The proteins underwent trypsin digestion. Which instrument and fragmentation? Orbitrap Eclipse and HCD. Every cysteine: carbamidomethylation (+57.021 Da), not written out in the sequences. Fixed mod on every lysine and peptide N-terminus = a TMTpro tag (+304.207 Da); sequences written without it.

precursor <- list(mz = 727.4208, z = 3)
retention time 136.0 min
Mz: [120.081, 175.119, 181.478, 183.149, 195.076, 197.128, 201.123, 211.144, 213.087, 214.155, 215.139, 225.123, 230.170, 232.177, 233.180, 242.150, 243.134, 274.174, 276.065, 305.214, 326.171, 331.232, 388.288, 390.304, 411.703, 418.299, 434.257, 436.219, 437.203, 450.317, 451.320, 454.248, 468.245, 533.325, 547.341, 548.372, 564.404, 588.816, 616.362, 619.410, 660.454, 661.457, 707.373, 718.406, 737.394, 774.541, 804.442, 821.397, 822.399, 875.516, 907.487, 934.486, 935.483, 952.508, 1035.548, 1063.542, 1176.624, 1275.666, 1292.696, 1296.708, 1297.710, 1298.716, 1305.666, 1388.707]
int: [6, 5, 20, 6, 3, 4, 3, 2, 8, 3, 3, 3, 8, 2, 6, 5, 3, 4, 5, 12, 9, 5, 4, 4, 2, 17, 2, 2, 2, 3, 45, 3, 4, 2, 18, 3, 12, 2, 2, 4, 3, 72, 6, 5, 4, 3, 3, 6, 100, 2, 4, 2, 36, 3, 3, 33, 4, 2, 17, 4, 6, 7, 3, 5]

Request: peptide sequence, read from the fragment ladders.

The precursor ion at m/z 727.4208 carries charge 3+, so its neutral mass is 2179.241 Da.

The y ions, taken from the C-terminus, build up from water plus a proton (19.018):
y1 451.320: +432.302 = K(+304.21)
y2 564.404: +113.084 = L/I
y3 661.457: +97.053 = P
y4 774.541: +113.084 = L/I
Gap between the last y ion and the whole peptide (MH+): 1405.71 = a gap, left open

b ladder, starting at 1.007 for a proton, read from the N-terminus:
b1 418.299: +417.292 = L/I with the terminal +304.21
b2 547.341: +129.042 = E
b3 707.373: +160.032 = C(+57.02)
b4 822.399: +115.026 = D
b5 935.483: +113.084 = L/I
b6 1063.542: +128.059 = Q
b7 1176.624: +113.082 = L/I
b8 1305.666: +129.042 = E

Joining the ladders at b 1305.666 and y 774.541: 101.05 = T

Peptide match IECDIQLETIPLK; calc. mass 2179.242 Da. The steps do not tell L from I, so the letters chosen there are not shown by the ladders.

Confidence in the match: confident, 99%
Explained peaks: 183.149 -> internal IP-CO; 197.128 -> internal TI-H2O; 211.144 -> internal IP; 214.155 -> internal IQ-CO; 215.139 -> internal TI; 225.123 -> internal LE-H2O; 242.150 -> internal IQ; 243.134 -> internal LE; 276.065 -> internal CD; 305.214 -> intact tag; 331.232 -> y(3)^2; 390.304 -> a(1); 418.299 -> b(1); 451.320 -> y(1); 547.341 -> b(2); 564.404 -> y(2); 661.457 -> y(3); 707.373 -> b(3); 774.541 -> y(4); 822.399 -> b(4); 907.487 -> a(5); 935.483 -> b(5); 1035.548 -> a(6); 1063.542 -> b(6); 1176.624 -> b(7); 1305.666 -> b(8); 1388.707 -> b(9)-H2O